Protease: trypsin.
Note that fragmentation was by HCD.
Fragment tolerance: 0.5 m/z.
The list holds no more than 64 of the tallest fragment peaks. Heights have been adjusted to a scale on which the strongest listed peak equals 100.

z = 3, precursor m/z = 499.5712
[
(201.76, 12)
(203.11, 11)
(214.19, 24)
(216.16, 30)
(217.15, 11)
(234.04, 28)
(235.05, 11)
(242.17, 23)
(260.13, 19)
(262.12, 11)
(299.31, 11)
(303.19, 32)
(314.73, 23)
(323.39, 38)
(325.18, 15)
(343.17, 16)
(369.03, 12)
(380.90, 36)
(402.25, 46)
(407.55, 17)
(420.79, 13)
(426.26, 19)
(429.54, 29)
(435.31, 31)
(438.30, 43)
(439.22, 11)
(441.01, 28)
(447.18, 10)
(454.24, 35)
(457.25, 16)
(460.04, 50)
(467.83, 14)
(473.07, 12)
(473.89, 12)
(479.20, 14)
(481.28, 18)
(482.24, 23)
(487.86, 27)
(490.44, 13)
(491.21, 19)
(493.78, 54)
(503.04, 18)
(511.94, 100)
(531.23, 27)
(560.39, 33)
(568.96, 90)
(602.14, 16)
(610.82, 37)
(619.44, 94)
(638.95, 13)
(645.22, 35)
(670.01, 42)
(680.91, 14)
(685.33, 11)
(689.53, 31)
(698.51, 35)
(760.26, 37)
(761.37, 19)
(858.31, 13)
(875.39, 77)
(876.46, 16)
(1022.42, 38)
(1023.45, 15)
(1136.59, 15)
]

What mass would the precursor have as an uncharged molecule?
From (m/z − 1.00728) × 3 we get 1495.692 Da.

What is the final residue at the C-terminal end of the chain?
Arginine, written R.

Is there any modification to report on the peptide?
No.

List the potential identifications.
1) TGTTNFDDNEVKR: 99%

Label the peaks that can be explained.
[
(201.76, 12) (y3^2+)
(203.11, 11) (?)
(214.19, 24) (?)
(216.16, 30) (?)
(217.15, 11) (?)
(234.04, 28) (?)
(235.05, 11) (?)
(242.17, 23) (?)
(260.13, 19) (b3)
(262.12, 11) (?)
(299.31, 11) (?)
(303.19, 32) (y2)
(314.73, 23) (?)
(323.39, 38) (y5^2+)
(325.18, 15) (?)
(343.17, 16) (b4-H2O)
(369.03, 12) (b7^2+)
(380.90, 36) (y6^2+)
(402.25, 46) (y3)
(407.55, 17) (?)
(420.79, 13) (?)
(426.26, 19) (?)
(429.54, 29) (?)
(435.31, 31) (?)
(438.30, 43) (y7^2+)
(439.22, 11) (?)
(441.01, 28) (?)
(447.18, 10) (a5 or y11^3+)
(454.24, 35) (?)
(457.25, 16) (b5-H2O)
(460.04, 50) (?)
(467.83, 14) (?)
(473.07, 12) (?)
(473.89, 12) (?)
(479.20, 14) (?)
(481.28, 18) (?)
(482.24, 23) (?)
(487.86, 27) (?)
(490.44, 13) (?)
(491.21, 19) (?)
(493.78, 54) (p-H2O^3+)
(503.04, 18) (?)
(511.94, 100) (y8^2+)
(531.23, 27) (y4)
(560.39, 33) (?)
(568.96, 90) (y9^2+)
(602.14, 16) (?)
(610.82, 37) (?)
(619.44, 94) (y10^2+)
(638.95, 13) (?)
(645.22, 35) (y5)
(670.01, 42) (y11^2+)
(680.91, 14) (?)
(685.33, 11) (?)
(689.53, 31) (?)
(698.51, 35) (y12^2+)
(760.26, 37) (y6)
(761.37, 19) (y6 isotope)
(858.31, 13) (y7-NH3)
(875.39, 77) (y7)
(876.46, 16) (y7 isotope)
(1022.42, 38) (y8)
(1023.45, 15) (y8 isotope)
(1136.59, 15) (y9)
]

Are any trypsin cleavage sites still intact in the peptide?
1 altogether: after K12.

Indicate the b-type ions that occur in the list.
b3 and b7.

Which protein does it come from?
Penicillin-binding protein 1A/1B (ponA, P39793), residues 574 to 586.